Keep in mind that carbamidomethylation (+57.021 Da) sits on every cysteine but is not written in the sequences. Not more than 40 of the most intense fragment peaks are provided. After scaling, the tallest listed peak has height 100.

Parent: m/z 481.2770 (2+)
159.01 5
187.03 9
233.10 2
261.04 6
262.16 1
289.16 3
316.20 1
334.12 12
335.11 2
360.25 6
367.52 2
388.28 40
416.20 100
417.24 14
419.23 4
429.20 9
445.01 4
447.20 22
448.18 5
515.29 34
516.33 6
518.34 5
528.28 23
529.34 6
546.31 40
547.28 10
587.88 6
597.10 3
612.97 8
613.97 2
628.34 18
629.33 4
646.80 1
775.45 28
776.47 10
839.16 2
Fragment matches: y4 = 416.20 | y5 +V = 515.29 | y6 +L = 628.34 | y7 +F = 775.45 | y7^2 = 388.28 | b2 +SV = 187.03 | b3 +F = 334.12 | b4 +L = 447.20 | b5 +V = 546.31 | b3-H2O = 316.20 | b4-H2O = 429.20 | b5-H2O = 528.28 | a2 = 159.01 | a4 = 419.23 | a5 = 518.34 | y4+i = 417.24 | b4+i = 448.18 | y5+i = 516.33 | b5-H2O+i = 529.34 | b5+i = 547.28 | y6+i = 629.33 | y7+i = 776.47
Proposed peptides:
#1 SVFLVPSGR [firm]
Modified residues: none
Formula: C44H72N12O12
Bond coverage: 4 of 8
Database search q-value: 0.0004
Observed mass: 960.539 Da

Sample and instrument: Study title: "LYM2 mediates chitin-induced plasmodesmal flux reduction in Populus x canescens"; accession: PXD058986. Sample species: Populus tremula x Populus alba. Recorded for this sample: strain: INRA 717-1B4; material: leaf; extract: chitin bead affinity pull-down, SDS-PAGE gel slice in-gel tryptic digest. The peptides come from proteins digested with trypsin. Instrument of acquisition: LTQ Orbitrap Velos. Fragment m/z values are accurate only to about 0.5.